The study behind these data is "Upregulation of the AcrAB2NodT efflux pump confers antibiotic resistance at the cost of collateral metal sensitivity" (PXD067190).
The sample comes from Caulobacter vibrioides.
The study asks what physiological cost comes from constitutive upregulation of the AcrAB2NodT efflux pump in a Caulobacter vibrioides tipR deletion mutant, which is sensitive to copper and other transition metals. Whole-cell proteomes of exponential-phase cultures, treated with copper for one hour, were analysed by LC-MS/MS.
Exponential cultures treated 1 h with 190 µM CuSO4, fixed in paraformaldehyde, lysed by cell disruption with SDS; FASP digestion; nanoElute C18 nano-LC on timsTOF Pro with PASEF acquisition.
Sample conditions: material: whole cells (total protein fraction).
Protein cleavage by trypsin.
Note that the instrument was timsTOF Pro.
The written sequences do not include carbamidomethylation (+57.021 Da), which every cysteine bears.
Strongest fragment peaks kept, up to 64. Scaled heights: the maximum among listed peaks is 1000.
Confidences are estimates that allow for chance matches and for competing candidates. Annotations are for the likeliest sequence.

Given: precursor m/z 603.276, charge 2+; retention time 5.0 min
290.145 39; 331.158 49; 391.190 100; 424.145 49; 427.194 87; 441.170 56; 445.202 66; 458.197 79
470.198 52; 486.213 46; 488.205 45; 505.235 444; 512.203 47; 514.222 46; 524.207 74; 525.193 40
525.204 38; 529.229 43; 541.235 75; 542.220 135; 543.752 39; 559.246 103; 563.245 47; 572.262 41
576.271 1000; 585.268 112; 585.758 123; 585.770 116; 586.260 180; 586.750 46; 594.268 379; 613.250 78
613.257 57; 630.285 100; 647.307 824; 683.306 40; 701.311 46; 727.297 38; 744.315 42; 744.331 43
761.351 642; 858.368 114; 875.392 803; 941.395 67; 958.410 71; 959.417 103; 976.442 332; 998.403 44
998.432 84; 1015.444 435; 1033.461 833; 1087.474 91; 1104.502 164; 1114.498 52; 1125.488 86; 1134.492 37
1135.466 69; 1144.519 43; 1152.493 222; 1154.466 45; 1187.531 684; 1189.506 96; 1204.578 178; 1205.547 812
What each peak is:
y2 +DR	290.145
y3 +T	391.190
y4 +N	505.235
y5 +A	576.271
y6 +A	647.307
y7 +N	761.351
y8 +N	875.392
y9 +T	976.442
y10 +G	1033.461
y11 +A	1104.502
b4	331.158
b5 +N	445.202
b6 +N	559.246
b7 +A	630.285
b8 +A	701.311
y4-NH3	488.205
y7-NH3	744.331
y8-NH3	858.368
y9-NH3	959.417
y10-H2O	1015.444
y11-NH3	1087.474
y11-H2O++	543.752
b5-H2O	427.194
b6-H2O	541.235
b6-NH3	542.220
b7-NH3	613.257
b8-H2O	683.306
p-H2O++	594.268
p	1205.547
Suggested sequence: TAGTNNAANTDR (prob. 99%)
PTMs: none; Monoisotopic mass: 1204.5432 Da; Explained intensity: 72%; Bond coverage: 10 of 11; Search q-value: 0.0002; From protein: TonB-dependent hemoglobin/transferrin/lactoferrin family receptor (CA606_08665, A0A290MXS5); Protein positions: 232-243; Protein's organism: Caulobacter vibrioides